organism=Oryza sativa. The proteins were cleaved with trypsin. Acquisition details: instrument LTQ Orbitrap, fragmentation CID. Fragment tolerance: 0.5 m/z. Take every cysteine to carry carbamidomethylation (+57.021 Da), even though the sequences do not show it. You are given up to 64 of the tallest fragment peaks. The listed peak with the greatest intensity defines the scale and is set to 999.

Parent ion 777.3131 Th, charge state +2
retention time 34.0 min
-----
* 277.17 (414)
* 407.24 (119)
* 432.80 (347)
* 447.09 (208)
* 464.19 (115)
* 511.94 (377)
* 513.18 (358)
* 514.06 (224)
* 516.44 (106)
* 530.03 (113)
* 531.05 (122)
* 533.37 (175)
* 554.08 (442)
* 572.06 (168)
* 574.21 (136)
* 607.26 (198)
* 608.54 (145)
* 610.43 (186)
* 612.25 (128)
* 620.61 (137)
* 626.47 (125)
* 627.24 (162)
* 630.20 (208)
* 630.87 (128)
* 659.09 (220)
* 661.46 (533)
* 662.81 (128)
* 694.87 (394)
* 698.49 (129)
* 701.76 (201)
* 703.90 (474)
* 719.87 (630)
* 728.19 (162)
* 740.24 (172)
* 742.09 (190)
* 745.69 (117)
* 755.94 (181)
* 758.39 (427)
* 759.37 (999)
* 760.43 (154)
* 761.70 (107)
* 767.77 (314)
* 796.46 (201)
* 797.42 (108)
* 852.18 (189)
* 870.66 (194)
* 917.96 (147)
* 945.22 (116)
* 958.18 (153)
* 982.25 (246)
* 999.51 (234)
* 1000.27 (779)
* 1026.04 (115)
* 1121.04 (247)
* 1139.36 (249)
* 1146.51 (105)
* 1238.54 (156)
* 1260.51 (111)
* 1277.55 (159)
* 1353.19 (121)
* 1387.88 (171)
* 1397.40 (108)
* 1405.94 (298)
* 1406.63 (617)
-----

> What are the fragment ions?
{"y2": 277.17, "y4": 554.08, "y7": 852.18, "y10": 1139.36, "y11": 1238.54, "b5": 530.03, "b8": 759.37, "b10": 1000.27, "b12": 1277.55, "b13": 1406.63, "b12-NH3": 1260.51, "b8 iso1": 760.43}

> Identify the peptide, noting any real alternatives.
* EADVDGDGQINYEE	0.99

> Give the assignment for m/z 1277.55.
m/z 1277.55 is assigned as b12, that is, the first 12 residues (EADVDGDGQINY), charge 1+.